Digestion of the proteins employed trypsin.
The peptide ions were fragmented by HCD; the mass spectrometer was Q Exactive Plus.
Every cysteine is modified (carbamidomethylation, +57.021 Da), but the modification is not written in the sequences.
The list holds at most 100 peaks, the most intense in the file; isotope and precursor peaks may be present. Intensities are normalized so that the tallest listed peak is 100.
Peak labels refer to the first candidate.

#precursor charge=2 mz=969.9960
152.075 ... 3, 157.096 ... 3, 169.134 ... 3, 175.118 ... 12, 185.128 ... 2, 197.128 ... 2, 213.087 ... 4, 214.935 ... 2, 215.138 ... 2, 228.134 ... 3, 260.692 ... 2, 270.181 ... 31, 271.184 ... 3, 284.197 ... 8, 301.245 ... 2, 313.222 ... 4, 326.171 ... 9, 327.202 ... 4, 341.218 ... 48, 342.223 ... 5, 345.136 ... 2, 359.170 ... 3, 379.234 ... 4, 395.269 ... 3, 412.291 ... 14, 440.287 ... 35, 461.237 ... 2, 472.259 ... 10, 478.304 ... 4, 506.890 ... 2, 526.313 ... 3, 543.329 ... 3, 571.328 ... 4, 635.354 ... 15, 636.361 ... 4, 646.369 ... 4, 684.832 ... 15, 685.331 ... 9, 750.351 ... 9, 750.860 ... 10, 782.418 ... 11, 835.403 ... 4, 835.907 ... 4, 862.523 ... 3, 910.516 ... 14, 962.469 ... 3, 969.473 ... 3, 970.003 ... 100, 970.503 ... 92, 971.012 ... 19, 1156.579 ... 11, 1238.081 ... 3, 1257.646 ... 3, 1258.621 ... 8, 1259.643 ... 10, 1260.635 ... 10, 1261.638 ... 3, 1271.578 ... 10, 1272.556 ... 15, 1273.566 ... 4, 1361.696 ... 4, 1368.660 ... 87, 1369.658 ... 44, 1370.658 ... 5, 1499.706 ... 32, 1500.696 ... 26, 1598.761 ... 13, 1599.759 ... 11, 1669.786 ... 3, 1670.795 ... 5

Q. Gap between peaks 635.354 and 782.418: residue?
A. Gap 147.064: phenylalanine (F), residue mass 147.068.

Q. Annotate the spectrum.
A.
175.118: y1
635.354: y5
782.418: y6
910.516: y7
1156.579: y9
1368.660: y11
684.832: y11++
1499.706: y12
750.351: y12++
1598.761: y13
1669.786: y14
835.403: y14++
157.096: b2
270.181: b3
341.218: b4
440.287: b5
571.328: b6
313.222: a4
412.291: a5
543.329: a6
185.128: internal LA
213.087: internal PD
284.197: internal VLA
461.237: internal PYTV
271.184: b3 M+1
342.223: b4 M+1
636.361: y5 M+1
685.331: y11++ M+1
835.907: y14++ M+1
1369.658: y11 M+1
1370.658: y11 M+2
1599.759: y13 M+1
1670.795: y14 M+1

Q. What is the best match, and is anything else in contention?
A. GVLAVMPDMDKFPYTVR
Assignment confidence: 0.99